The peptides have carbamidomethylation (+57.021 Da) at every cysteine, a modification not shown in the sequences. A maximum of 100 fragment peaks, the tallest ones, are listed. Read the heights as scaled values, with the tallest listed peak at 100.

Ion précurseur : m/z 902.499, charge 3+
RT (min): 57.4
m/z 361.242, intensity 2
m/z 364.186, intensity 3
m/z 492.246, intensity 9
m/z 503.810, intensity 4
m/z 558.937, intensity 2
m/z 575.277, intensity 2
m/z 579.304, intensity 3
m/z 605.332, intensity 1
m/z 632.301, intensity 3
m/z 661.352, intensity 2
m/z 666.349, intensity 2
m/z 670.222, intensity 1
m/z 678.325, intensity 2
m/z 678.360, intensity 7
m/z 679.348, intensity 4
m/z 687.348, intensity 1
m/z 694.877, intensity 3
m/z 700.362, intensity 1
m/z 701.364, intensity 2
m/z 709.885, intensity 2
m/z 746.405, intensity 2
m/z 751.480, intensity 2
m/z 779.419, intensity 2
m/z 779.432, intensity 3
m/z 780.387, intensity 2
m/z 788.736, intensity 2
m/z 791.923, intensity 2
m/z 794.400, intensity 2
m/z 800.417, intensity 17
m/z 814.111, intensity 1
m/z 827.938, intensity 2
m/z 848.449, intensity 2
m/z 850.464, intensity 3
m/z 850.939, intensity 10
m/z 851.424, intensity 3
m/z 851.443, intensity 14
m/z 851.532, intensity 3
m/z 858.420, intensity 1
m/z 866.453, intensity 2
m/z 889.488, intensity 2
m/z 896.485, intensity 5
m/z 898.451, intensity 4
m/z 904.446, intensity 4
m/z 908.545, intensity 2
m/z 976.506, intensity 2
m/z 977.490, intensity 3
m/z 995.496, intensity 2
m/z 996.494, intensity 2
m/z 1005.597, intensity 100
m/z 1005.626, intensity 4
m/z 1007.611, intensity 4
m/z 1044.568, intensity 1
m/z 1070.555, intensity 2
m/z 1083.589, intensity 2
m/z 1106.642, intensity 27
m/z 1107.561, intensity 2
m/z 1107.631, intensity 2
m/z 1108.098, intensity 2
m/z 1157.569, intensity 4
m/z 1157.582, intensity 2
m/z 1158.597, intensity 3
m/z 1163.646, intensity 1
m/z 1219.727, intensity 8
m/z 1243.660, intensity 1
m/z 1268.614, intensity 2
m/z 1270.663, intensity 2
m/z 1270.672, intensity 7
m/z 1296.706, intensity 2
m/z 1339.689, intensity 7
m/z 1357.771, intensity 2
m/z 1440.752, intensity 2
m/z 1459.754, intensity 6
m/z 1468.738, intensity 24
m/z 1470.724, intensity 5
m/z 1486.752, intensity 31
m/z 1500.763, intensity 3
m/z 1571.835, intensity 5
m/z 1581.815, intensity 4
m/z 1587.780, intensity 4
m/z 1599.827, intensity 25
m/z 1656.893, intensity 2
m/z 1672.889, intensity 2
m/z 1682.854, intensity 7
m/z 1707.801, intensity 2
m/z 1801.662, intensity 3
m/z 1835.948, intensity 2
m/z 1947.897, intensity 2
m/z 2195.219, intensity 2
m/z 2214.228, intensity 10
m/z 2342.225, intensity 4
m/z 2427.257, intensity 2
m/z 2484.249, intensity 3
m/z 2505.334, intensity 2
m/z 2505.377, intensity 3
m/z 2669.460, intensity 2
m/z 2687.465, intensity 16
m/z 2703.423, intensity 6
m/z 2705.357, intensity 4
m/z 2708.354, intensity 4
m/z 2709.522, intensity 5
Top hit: SIYQPN[Deamidated]KPIDISELTPGTYILTIK - high, 90%
Theoretical neutral mass: 2704.4575 Da; Explained intensity: 63%; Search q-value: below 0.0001; Protein match: Aminopeptidase N (D1632_13225, A0A3M7L965); Order not shown by the fragments: S1-I2, P5-D10, T18-L21, T22-K24
Peak annotations: [(1005.60, "y9"), (1486.75, "b13"), (1106.64, "y10"), (1599.83, "b14"), (1468.74, "b13-H2O"), (800.42, "b14++"), (851.44, "b15++ 13C"), (2214.23, "y20"), (850.94, "b15++"), (492.25, "b4"), (1219.73, "y11"), (1682.85, "b15-H2O"), (1270.67, "b11"), (1339.69, "b12-H2O"), (896.49, "parent-H2O+++"), (1571.84, "a14"), (1581.82, "b14-H2O"), (679.35, "b12++"), (579.30, "b10++"), (851.53, "y7"), (364.19, "b3"), (1157.58, "b10"), (1107.56, "b20-H2O++"), (361.24, "y3"), (908.55, "y8"), (2505.33, "y22"), (1107.63, "y20++"), (709.89, "y13-NH3++"), (666.35, "int(PN[Deamidated]KPID)")]

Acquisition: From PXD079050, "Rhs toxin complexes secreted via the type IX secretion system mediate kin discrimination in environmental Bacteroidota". Derived from Chryseobacterium nematophagum. For digestion, trypsin was used. Source instrument: timsTOF HT.